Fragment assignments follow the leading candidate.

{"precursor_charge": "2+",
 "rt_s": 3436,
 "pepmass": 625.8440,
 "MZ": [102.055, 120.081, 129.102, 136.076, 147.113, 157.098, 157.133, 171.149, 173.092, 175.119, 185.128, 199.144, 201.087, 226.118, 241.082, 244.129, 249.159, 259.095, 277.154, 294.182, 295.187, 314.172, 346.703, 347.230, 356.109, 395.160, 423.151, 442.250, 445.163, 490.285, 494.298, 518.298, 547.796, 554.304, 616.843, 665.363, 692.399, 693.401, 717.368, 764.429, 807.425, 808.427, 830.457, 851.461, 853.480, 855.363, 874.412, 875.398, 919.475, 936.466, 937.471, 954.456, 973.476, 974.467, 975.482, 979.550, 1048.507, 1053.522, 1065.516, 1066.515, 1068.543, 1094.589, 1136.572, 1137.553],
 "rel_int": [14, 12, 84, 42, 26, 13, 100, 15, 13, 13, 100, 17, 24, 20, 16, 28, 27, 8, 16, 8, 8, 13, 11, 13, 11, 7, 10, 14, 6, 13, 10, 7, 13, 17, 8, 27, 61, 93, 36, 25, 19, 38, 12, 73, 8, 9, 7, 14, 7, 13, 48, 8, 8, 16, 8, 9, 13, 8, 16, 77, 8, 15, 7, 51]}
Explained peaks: 175.119 [y1] | 518.298 [y4] | 665.363 [y5] | 764.429 [y6] | 851.461 [y7] | 979.550 [y8] | 490.285 [y8++] | 1094.589 [y9] | 547.796 [y9++] | 157.098 [b2] | 244.129 [b5++] | 129.102 [a2] | 616.843 [precursor-H2O++] | 102.055 [imm(E)] | 120.081 [imm(F)]
Best match: GVDKSVFETLR
Confidence: fairly confident
Calculated mass: 1249.6667 Da
Precursor error: +5.4 ppm
Explained intensity: 24%
Bond coverage: 7 of 10
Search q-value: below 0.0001
Stretches of unproven order: G1-V2, E8-L10
Likely co-fragmented peptide: LAEEDPTFTVK (2+, m/z 625.32): 147.113 [y1] | 185.128 [b2] | 314.172 [b3] | 347.230 [y3] | 494.298 [y4] | 692.399 [y6] | 807.425 [y7] | 936.466 [y8] | 1065.516 [y9]

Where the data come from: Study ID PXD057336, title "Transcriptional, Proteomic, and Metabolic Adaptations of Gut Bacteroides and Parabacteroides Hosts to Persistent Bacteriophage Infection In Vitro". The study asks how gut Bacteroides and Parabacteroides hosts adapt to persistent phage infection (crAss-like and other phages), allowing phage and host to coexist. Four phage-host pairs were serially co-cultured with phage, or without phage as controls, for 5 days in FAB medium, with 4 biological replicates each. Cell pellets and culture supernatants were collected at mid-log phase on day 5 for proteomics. Digestion protease: trypsin. How were the spectra acquired? On Orbitrap Exploris 480, using HCD.